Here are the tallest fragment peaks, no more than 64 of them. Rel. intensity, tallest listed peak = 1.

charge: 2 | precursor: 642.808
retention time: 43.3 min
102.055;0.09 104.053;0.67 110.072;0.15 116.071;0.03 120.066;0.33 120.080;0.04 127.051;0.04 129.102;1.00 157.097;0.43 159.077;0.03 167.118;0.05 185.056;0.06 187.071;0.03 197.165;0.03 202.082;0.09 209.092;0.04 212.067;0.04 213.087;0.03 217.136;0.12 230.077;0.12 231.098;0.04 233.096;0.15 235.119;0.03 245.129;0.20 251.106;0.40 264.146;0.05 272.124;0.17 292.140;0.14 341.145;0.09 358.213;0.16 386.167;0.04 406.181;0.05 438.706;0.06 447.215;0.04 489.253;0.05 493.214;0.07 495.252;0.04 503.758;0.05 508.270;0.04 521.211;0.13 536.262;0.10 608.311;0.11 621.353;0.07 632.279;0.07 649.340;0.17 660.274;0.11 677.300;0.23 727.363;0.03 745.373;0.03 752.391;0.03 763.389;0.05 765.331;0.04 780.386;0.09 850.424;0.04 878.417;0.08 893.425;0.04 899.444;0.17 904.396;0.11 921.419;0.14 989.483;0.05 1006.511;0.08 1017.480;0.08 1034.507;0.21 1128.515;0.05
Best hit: GVDNPGHPFIMT
Estimated probability: 99%
PTMs: none | Chemical formula: C57H85N15O17S | Calculated mass: 1283.5969 Da | Cleavages seen: 8 of 11 | Protein match: creatine kinase (C7ASM1) | Protein positions: 60-71 | Neutral mass: 1283.601 Da | Order not fixed by the main ion series: G1-V2, P5-G6, P8-F9
Peak identities: 129.102: a2+, 104.053: Imm-M, 157.097: b2+, 251.106: y2+, 120.066: y1+, 677.300: b7+, 1034.507: b10+, 245.129: internal PF, 272.124: b3+, 899.444: y8+, 358.213: internal PFI, 233.096: y2-H2O+, 110.072: Imm-H, 292.140: internal PGH, 921.419: b9+, 230.077: internal DN, 217.136: internal PF-CO, 608.311: y5+, 660.274: b7-NH3+, 904.396: b9-NH3+, 536.262: internal PGHPF, 102.055: y1-H2O+, 202.082: internal DN-CO, 1006.511: a10+, 1017.480: b10-NH3+, 489.253: internal PFIM, 406.181: internal NPGH, 1128.515: y10+, 120.080: Imm-F, 386.167: b4+, 893.425: a9+, 235.119: internal HP, 745.373: y6+, 727.363: y6-H2O+

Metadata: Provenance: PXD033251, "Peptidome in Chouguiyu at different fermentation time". Species of origin: Siniperca chuatsi. The study profiles the peptidome of Chouguiyu, a traditional fermented mandarin fish, after 0, 4 and 8 days of fermentation, with three samples per time point. It aims to identify ACE inhibitory peptides, their precursor proteins, and the microbes whose proteases may form them. The peptides went into the measurement without being digested by a protease. Acquisition: HCD on Q Exactive HF.